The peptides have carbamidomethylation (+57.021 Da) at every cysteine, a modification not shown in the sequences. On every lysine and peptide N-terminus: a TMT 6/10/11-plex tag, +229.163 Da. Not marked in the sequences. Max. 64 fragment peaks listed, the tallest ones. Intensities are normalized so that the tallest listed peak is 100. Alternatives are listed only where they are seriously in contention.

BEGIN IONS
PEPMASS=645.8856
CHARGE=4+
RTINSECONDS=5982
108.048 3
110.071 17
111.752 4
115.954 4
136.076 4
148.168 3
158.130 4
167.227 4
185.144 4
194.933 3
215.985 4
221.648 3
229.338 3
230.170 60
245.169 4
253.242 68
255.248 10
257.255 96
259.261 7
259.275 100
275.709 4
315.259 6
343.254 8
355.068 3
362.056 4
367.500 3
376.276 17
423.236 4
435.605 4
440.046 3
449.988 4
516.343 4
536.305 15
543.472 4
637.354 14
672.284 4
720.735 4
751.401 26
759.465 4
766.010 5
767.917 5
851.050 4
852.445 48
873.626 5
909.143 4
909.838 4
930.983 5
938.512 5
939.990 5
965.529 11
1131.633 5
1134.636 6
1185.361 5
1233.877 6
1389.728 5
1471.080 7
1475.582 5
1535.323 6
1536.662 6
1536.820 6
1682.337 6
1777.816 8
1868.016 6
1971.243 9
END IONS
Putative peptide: LTKDDKNIITNTCK
How sure: almost certain
Close rivals: -
Mods: only the fixed ones; Error: +0.2 ppm; Intensity explained: 28%; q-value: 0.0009; Observed mass: 2579.513 Da; Order not shown by the fragments: T2-I8
Labelled peaks: whole tag 230.170 | y5 852.445 | y4 751.401 | y1 376.276 | y2 536.305 | y3 637.354 | y6 965.529 | b1 343.254 | a1 315.259

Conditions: Biological source: Mytilus galloprovincialis. Experimental condition: run type: fraction series; material: gills; mixed conditions: control, solvent control (acetone) and TDCPP 10 µg/L at 7 and 28 days; extract: high pH reversed-phase peptide fraction; fraction: fraction 7. Digestion was done with trypsin. Tandem mass spectra were obtained on LTQ Orbitrap Elite.